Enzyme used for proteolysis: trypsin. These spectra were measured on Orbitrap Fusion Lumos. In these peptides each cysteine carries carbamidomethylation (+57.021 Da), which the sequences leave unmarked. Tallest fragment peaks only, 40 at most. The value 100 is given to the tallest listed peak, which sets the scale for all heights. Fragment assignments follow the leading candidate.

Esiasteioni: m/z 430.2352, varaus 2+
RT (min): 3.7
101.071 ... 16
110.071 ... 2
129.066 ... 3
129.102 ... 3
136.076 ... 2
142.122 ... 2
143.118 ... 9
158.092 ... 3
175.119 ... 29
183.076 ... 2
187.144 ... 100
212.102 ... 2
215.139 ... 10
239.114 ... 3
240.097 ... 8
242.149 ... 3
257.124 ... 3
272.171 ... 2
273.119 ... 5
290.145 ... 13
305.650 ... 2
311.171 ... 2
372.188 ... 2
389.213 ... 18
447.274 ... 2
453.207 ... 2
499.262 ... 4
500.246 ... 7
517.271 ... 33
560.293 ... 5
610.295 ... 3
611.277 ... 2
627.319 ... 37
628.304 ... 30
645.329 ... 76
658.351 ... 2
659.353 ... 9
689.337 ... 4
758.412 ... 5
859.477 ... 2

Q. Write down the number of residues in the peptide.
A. 7 amino acid residues.

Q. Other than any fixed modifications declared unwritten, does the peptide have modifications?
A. None.

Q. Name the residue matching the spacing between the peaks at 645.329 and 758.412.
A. Difference 113.083, in line with leucine or isoleucine (L/I) (residue mass 113.084).

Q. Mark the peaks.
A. 175.119 [y1]; 290.145 [y2]; 389.213 [y3]; 517.271 [y4]; 645.329 [y5]; 758.412 [y6]; 215.139 [b2]; 158.092 [y1-NH3]; 273.119 [y2-NH3]; 372.188 [y3-NH3]; 499.262 [y4-H2O]; 500.246 [y4-NH3]; 627.319 [y5-H2O]; 628.304 [y5-NH3]; 187.144 [a2]; 242.149 [int(LQ)]; 257.124 [int(QQ)]; 101.071 [imm Q]

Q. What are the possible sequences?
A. {"TLQQVDR": "99%"}

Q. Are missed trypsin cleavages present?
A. Zero.